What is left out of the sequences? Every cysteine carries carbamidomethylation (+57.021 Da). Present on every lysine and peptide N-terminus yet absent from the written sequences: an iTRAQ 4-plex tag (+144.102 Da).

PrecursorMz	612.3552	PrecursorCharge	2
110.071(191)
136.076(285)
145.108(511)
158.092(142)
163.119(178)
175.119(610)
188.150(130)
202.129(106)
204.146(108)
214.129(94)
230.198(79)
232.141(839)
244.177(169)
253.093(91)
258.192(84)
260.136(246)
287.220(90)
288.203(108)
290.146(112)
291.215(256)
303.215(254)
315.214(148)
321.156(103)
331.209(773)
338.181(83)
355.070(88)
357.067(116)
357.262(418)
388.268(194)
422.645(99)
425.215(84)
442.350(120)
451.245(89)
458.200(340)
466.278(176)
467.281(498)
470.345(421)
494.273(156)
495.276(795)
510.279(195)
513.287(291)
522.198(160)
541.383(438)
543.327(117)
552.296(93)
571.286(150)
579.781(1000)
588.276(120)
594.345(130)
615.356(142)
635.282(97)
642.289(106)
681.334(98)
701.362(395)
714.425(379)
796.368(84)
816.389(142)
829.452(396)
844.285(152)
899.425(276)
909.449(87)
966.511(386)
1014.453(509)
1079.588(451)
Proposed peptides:
#1 LHDVVNNLR (near certain, 99%)
Modifications: only the fixed ones
Chemical formula: C50[13C]3H90N17[15N]O15
Theoretical neutral mass: 1222.6904 Da
Error: +4.4 ppm
Matched intensity: 20%
Cleavages seen: 6 of 8
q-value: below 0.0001
From protein: Dynein regulatory complex protein 1 (Drc1, Q3USS3)
Protein's organism: Mus musculus
Ions assigned: y1 (175.119), intact tag (145.108), y7 (829.452), y8 (966.511), y6 (714.425), b3 (510.279), Imm-H (110.071), y5 (615.356), y1-NH3 (158.092), y2 (288.203), b1 (258.192), a1 (230.198)

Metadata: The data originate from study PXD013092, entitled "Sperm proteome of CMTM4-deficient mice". Organism of origin: Mus musculus. Sample details: material: sperm; itraq mix: Cmtm4 knockout and wild type. Protein digestion was performed with trypsin. Tandem mass spectra were obtained on Q Exactive.